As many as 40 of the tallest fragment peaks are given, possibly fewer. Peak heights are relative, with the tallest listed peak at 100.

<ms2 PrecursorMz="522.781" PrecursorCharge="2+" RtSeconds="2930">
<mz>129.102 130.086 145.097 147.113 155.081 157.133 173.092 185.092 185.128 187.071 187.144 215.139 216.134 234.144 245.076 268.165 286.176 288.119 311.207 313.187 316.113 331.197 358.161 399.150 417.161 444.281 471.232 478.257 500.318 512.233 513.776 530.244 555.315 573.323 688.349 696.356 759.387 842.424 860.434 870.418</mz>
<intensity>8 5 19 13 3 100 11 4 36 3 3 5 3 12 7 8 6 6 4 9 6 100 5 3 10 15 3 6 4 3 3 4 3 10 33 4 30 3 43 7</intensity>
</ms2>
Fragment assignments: 147.113: y1 | 234.144: y2 | 331.197: y3 | 444.281: y4 | 573.323: y5 | 688.349: y6 | 759.387: y7 | 860.434: y8 | 185.128: b2 | 286.176: b3 | 129.102: y1-H2O | 130.086: y1-NH3 | 216.134: y2-H2O | 313.187: y3-H2O | 555.315: y5-H2O | 842.424: y8-H2O | 478.257: y9-H2O^2+ | 268.165: b3-H2O | 696.356: b7-H2O | 157.133: a2 | 513.776: precursor-H2O^2+ | 145.097: int. TA-CO | 155.081: int. TA-H2O | 173.092: int. TA | 185.092: int. PS | 187.071: int. AD | 187.144: int. LT-CO | 215.139: int. LT | 245.076: int. DE | 288.119: int. TAD | 316.113: int. ADE | 358.161: int. DEL | 417.161: int. TADE
Proposed peptide: ALTADELPSK [99%]
PTMs: none
Formula: C45H77N11O17
Share of listed intensity explained: 95%
Bond coverage: 8 of 9
Protein's organism: Marchantia polymorpha
Order not fixed by the main ion series: A1-L2

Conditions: The origin of the sample is Marchantia polymorpha. The digest was prepared with trypsin. Spectra from Orbitrap Exploris 480, fragmentation method HCD.